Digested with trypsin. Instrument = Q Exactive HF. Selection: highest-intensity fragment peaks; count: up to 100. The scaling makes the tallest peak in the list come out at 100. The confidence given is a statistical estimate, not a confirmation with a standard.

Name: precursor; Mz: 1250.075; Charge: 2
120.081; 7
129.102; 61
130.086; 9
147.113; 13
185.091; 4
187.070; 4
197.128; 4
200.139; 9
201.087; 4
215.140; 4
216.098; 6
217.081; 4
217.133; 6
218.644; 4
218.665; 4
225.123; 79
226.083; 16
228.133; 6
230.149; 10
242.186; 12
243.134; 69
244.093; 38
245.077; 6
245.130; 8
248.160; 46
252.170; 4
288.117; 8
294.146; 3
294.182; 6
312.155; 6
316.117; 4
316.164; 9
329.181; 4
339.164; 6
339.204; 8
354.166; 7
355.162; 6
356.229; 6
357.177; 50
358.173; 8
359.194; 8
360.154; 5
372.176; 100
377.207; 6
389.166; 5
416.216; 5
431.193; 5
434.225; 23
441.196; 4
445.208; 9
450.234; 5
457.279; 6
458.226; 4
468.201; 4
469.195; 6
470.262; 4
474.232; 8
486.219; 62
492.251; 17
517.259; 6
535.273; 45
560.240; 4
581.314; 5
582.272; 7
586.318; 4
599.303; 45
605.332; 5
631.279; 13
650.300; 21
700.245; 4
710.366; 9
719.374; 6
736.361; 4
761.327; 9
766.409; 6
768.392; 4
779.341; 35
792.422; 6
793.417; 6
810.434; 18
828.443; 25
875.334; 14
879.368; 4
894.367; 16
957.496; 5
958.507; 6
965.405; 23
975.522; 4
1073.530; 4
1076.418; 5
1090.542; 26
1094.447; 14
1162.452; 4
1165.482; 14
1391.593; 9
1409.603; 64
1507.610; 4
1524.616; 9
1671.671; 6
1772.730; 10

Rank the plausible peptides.
1. (ac)-SIENLKTFDPFAEADEDTGETK [99%]

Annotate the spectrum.
372.176  b3
225.123  b2-H2O
243.134  b2
1409.603  y13
486.219  b4
129.102  y1-H2O
357.177  IEN internal
248.160  y2
535.273  y5
599.303  b5
244.093  EN internal
779.341  y7
1090.542  b9
828.443  b7
434.225  y4
965.405  y9
650.300  y6
810.434  b7-H2O
226.083  EN-H2O internal
894.367  y8
1094.447  y10
1165.482  y11
147.113  y1
242.186  LK internal
230.149  y2-H2O
1391.593  y13-H2O
200.139  NL-CO internal
445.208  PFAE internal
130.086  y1-NH3
761.327  y7-H2O
710.366  b6-NH3
316.164  PFA internal
359.194  y3-H2O
288.117  TGE internal
245.130  PF internal
582.272  b5-NH3
120.081  immonium F
354.166  b3-H2O
339.164  IEN-H2O internal
216.098  EN-CO internal
469.195  b4-NH3
517.259  y5-H2O
377.207  y3
228.133  NL internal
245.077  DE internal
217.133  PF-CO internal
356.229  NLK internal
958.507  b8-H2O+i
457.279  NLKT internal
957.496  b8-H2O
389.166  TGET internal
431.193  DPFA internal
360.154  FDP internal
416.216  y4-H2O
458.226  a4
187.070  AD internal
1507.610  y14-NH3
470.262  IENL internal
217.081  DT internal
215.140  a2
201.087  AE internal
975.522  b8

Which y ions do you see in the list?
y1, y2, y3, y4, y5, y6, y7, y8, y9, y10, y11 and y13.